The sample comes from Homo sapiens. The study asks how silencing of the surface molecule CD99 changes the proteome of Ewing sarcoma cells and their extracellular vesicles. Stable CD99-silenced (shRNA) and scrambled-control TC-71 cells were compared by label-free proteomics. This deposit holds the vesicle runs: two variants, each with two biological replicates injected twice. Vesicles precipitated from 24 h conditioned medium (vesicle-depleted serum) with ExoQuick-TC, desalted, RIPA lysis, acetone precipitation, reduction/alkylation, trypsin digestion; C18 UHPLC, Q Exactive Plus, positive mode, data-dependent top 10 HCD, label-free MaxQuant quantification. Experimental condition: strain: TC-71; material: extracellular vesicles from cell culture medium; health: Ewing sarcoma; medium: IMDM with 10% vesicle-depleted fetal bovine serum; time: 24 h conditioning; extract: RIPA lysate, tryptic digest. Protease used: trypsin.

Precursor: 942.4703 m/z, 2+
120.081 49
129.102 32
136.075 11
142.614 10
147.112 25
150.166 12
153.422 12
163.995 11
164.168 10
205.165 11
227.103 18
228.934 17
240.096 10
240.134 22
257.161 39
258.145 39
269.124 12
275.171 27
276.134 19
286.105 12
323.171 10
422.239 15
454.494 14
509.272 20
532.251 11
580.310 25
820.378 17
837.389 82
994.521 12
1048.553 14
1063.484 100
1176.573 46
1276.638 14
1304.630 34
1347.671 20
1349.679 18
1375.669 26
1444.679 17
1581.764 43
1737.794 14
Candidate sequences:
* (+26.02)-RFGSEFSPELQASFQK, 0.50
Observed mass: 1882.926 Da
Annotation: 147.112: y1, 275.171: y2, 422.239: y3, 509.272: y4, 580.310: y5, 837.389: b7, 1063.484: b9, 532.251: b9++, 1176.573: b10, 1304.630: b11, 1375.669: b12, 129.102: y1-H2O, 257.161: y2-H2O, 258.145: y2-NH3, 1444.679: b13-H2O, 1276.638: a11, 1347.671: a12, 227.103: int(PE), 276.134: int(FQ), 120.081: F immonium